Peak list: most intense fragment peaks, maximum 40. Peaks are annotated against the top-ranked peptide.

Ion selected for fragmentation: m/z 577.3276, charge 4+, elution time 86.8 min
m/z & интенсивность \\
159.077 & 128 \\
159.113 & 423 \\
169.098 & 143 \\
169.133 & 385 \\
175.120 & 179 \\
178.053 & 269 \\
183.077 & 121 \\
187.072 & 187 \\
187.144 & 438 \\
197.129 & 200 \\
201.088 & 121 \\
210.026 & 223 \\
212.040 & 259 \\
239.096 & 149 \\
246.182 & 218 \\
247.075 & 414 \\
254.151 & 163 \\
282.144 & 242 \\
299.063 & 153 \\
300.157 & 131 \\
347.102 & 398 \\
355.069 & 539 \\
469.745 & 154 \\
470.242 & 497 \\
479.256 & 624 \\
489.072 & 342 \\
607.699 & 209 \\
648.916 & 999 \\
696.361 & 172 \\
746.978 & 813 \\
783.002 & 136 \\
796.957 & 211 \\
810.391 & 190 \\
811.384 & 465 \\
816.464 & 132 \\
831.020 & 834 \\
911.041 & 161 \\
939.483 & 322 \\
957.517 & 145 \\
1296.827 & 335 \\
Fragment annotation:
183.077  b2-H2O+
201.088  b2+
246.182  y2+
282.144  b3-H2O+
300.157  b3+
347.102  int. GEC[Carbamidomethyl]
607.699  y16+++
648.916  y11++
746.978  y13++
831.020  y15++
911.041  y16++
1296.827  y11+
Assignment: [Acetyl]-ASVGEC[Carbamidomethyl]PAPVPVKDKKLLEVK
Certainty: 90%
Close rivals: -
PTMs: acetylation on the N-terminus and carbamidomethylation on C6; Bonds covered: 7 of 20; Source protein: ATP synthase F(0) complex subunit f, mitochondrial (ATP5MF, P56134); Location: 2-22; Protein's organism: Homo sapiens

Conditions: The study's record names Homo sapiens and Mus musculus. Peptides were generated by digestion with trypsin. Source instrument: Q Exactive.